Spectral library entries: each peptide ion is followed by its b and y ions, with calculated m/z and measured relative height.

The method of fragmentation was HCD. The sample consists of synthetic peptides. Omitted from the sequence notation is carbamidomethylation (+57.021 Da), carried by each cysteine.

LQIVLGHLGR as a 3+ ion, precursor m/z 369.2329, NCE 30
175.119 / 8.6 y1; 232.140 / 14.4 y2; 241.645 / 30.9 y4++; 242.150 / 33.1 b2; 270.156 / 26.0 y5++
326.698 / 38.2 y6++; 345.224 / 28.0 y3; 355.234 / 2.0 b3; 376.232 / 12.9 y7++; 432.774 / 2.8 y8++
482.283 / 15.5 y4; 539.305 / 84.0 y5; 652.389 / 100.0 y6; 751.457 / 37.1 y7; 864.541 / 0.9 y8

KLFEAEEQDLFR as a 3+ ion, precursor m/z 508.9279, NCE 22
175.119 / 14.0 y1; 218.139 / 2.8 y3++; 242.186 / 8.9 b2; 259.652 / 1.5 b4++; 275.653 / 3.2 y4++
295.171 / 3.1 b5++; 322.187 / 51.2 y2; 339.682 / 17.3 y5++; 359.692 / 8.6 b6++; 389.255 / 15.3 b3
404.203 / 8.1 y6++; 424.213 / 14.6 b7++; 435.271 / 39.4 y3; 468.725 / 2.7 y7++; 488.243 / 5.8 b8++
504.243 / 3.3 y8++; 518.297 / 29.0 b4; 545.756 / 8.8 b9++; 550.298 / 100.0 y4; 568.765 / 1.1 y9++
589.334 / 44.8 b5; 602.298 / 1.3 b10++; 642.299 / 1.5 y10++; 678.357 / 42.1 y5; 698.841 / 0.2 y11++
718.377 / 49.3 b6; 807.400 / 15.4 y6; 847.420 / 23.0 b7; 936.442 / 1.7 y7; 975.478 / 1.8 b8
1007.479 / 0.5 y8; 1090.505 / 5.1 b9; 1203.589 / 0.7 b10

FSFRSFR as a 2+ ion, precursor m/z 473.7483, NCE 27
175.119 / 100.0 y1; 235.108 / 27.1 b2; 322.187 / 8.7 y2; 356.698 / 27.9 y5++; 400.214 / 21.7 y6++
409.219 / 56.0 y3; 538.277 / 12.1 b4; 772.378 / 51.7 b6; 799.421 / 10.2 y6

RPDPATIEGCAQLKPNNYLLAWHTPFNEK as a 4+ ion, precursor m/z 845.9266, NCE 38
147.113 / 19.9 y1; 254.161 / 15.7 b2; 276.155 / 7.1 y2; 319.666 / 3.9 b6++; 369.188 / 100.0 b3
390.198 / 18.3 y3; 436.717 / 4.2 y7++; 440.730 / 9.7 b8++; 469.241 / 3.0 b9++; 537.267 / 21.2 y4
537.278 / 21.2 b5; 549.256 / 3.9 b10++; 565.275 / 7.3 y9++; 584.774 / 4.0 b11++; 634.320 / 78.5 y5
638.326 / 33.3 b6; 648.804 / 3.9 b12++; 678.359 / 3.6 y11++; 705.346 / 5.0 b13++; 735.367 / 26.1 y6
751.410 / 24.3 b7; 769.393 / 6.8 b14++; 872.426 / 27.6 y7; 880.452 / 21.5 b8; 922.460 / 5.5 y15++
931.963 / 8.2 b17++; 937.474 / 18.4 b9; 1013.494 / 7.0 b18++; 1058.505 / 10.4 y8; 1097.504 / 9.8 b10
1129.542 / 11.0 y9; 1168.542 / 14.0 b11; 1242.627 / 7.3 y10; 1296.600 / 12.6 b12; 1409.684 / 17.6 b13

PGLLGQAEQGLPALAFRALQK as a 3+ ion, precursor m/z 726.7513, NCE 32
147.113 / 19.9 y1; 155.081 / 46.8 b2; 268.166 / 86.4 b3; 275.171 / 8.3 y2; 381.250 / 30.0 b4
381.735 / 1.6 y6++; 388.255 / 2.9 y3; 417.253 / 2.8 y7++; 438.271 / 8.4 b5; 459.293 / 3.6 y4
473.795 / 7.6 y8++; 509.314 / 4.4 y9++; 557.840 / 100.0 y10++; 566.330 / 21.9 b6; 614.382 / 1.9 y11++
615.394 / 5.1 y5; 637.367 / 12.6 b7; 642.893 / 8.5 y12++; 706.922 / 7.9 y13++; 762.462 / 16.6 y6
766.409 / 14.7 b8; 771.444 / 12.0 y14++; 806.962 / 16.2 y15++; 833.499 / 29.8 y7; 860.481 / 2.3 b17++
870.991 / 4.8 y16++; 894.468 / 5.5 b9; 895.999 / 2.2 b18++; 899.502 / 38.7 y17++; 946.583 / 14.9 y8
951.489 / 35.9 b10; 956.044 / 14.1 y18++; 1012.586 / 2.8 y19++; 1016.571 / 3.5 b20++; 1017.620 / 11.6 y9
1041.097 / 8.6 y20++; 1064.573 / 18.8 b11; 1114.673 / 83.6 y10; 1227.757 / 2.0 y11; 1232.663 / 4.1 b13
1284.779 / 5.7 y12

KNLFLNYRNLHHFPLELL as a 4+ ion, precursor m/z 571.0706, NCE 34
132.102 / 100.0 y1; 245.186 / 27.5 y2; 356.229 / 5.0 b3; 503.298 / 1.6 b4; 517.616 / 29.3 b12+++
517.953 / 25.9 y12+++; 525.298 / 0.7 b8++; 566.639 / 38.8 b13+++; 582.320 / 1.3 b9++; 598.990 / 16.0 b14+++
616.382 / 0.6 b5; 636.685 / 21.7 b15+++; 638.862 / 1.9 b10++; 679.699 / 37.8 b16+++; 680.379 / 29.5 y16+++
707.391 / 30.3 b11++; 717.393 / 4.6 b17+++; 718.393 / 2.0 y17+++; 775.921 / 30.4 b12++; 776.425 / 24.8 y12++
833.447 / 3.1 y13++; 849.455 / 37.4 b13++; 897.981 / 5.7 b14++; 954.523 / 3.3 b15++; 1005.552 / 2.0 y8
1019.044 / 8.0 b16++; 1020.065 / 7.0 y16++; 1276.716 / 1.0 b10

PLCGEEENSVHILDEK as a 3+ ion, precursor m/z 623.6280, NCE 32
147.113 / 64.6 y1; 211.144 / 70.3 b2; 276.155 / 100.0 y2; 371.175 / 28.8 b3; 377.708 / 22.0 y6++
391.182 / 32.0 y3; 504.266 / 40.2 y4; 527.780 / 11.8 y9++; 617.350 / 28.9 y5; 626.767 / 33.1 b11++
683.309 / 12.0 b12++; 749.855 / 32.9 y13++; 754.409 / 60.7 y6; 797.364 / 44.8 b14++; 829.870 / 66.8 y14++
853.478 / 14.2 y7; 886.412 / 11.8 y15++; 940.510 / 19.8 y8; 1054.553 / 11.7 y9

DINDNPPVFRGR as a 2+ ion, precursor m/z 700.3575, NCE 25
229.118 / 2.1 b2; 232.140 / 2.8 y2; 343.161 / 1.6 b3; 366.219 / 0.6 y6++; 388.242 / 0.4 y3
414.746 / 15.7 y7++; 458.188 / 1.7 b4; 471.767 / 100.0 y8++; 529.281 / 1.9 y9++; 535.310 / 0.8 y4
572.231 / 3.3 b5; 586.302 / 3.9 y10++; 642.844 / 51.8 y11++; 669.284 / 0.5 b6; 731.431 / 2.0 y6
828.484 / 5.0 y7; 942.527 / 1.0 y8; 1168.575 / 1.2 b10; 1225.596 / 0.8 b11

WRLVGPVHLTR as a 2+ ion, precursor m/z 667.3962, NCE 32
175.119 / 100.0 y1; 276.167 / 14.2 y2; 343.188 / 43.4 b2; 389.251 / 8.1 y3; 439.764 / 6.6 y8++
456.272 / 5.5 b3; 473.275 / 70.1 b8++; 496.306 / 6.1 y9++; 526.310 / 8.0 y4; 529.817 / 24.3 b9++
555.340 / 11.7 b4; 574.357 / 15.1 y10++; 580.340 / 15.7 b10++; 612.362 / 7.5 b5; 722.431 / 16.3 y6
779.452 / 63.9 y7; 808.483 / 35.1 b7; 878.521 / 38.5 y8; 945.542 / 16.0 b8; 991.605 / 85.1 y9
1058.626 / 5.3 b9; 1159.673 / 16.0 b10

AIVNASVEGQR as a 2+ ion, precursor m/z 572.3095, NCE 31
175.119 / 41.6 y1; 185.128 / 71.5 b2; 284.197 / 15.8 b3; 360.199 / 18.4 y3; 430.715 / 14.9 y8++
489.242 / 35.6 y4; 556.309 / 12.7 b6; 588.310 / 28.2 y5; 675.342 / 77.5 y6; 746.379 / 51.1 y7
860.422 / 100.0 y8; 959.490 / 51.3 y9

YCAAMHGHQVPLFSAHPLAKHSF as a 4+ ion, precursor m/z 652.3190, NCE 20
253.118 / 3.1 y2; 324.101 / 29.5 b2; 390.177 / 7.2 y3; 395.138 / 5.2 b3; 400.227 / 12.8 y7++
464.681 / 3.7 b8++; 484.598 / 12.1 y13+++; 528.711 / 16.2 b9++; 578.245 / 43.8 b10++; 603.277 / 12.2 b16+++
625.000 / 5.1 y17+++; 670.687 / 6.7 y18+++; 714.367 / 5.8 y19+++; 726.393 / 68.7 y13++; 738.046 / 19.3 y20+++
739.700 / 4.6 b20+++; 761.725 / 100.0 y21+++; 775.928 / 6.9 y14++; 799.446 / 15.1 y7; 814.397 / 3.1 b22+++
815.069 / 22.5 y22+++; 835.882 / 3.6 b15++; 839.957 / 3.7 y15++; 904.411 / 5.1 b16++; 1155.482 / 3.6 b10